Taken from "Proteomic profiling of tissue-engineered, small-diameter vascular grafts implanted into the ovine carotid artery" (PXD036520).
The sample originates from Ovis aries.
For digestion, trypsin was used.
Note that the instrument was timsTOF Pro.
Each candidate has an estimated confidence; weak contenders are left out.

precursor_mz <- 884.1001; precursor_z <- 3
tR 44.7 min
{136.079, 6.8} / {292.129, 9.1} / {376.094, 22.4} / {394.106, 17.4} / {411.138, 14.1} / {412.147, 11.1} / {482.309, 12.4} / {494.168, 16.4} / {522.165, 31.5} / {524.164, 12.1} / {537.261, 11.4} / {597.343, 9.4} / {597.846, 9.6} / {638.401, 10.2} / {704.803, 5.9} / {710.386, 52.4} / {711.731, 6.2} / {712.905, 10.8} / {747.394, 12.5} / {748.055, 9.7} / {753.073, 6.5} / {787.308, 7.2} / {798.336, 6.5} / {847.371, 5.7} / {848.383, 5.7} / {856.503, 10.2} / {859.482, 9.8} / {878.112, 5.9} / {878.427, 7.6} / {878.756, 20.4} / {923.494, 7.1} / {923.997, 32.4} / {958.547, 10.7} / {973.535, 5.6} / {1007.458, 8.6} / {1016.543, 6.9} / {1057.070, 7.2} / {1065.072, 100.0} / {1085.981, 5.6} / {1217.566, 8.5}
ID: C(pyrocam)SYQPSVEGVHMVHVTFAGVPIPR
ID confidence: tentative
Observed mass: 2649.278 Da
Peak annotations: 1065.072 y20++; 522.165 b4; 376.094 b3-H2O; 878.756 p-NH3+++ M+1; 394.106 b3; 494.168 a4; 482.309 y4; 638.401 y6; 856.503 y8; 597.846 y11++ M+1; 597.343 y11++; 292.129 int. YQ; 878.427 p-NH3+++; 787.308 b7-H2O; 923.494 y17++; 1016.543 y19++; 753.073 y21+++; 847.371 b15++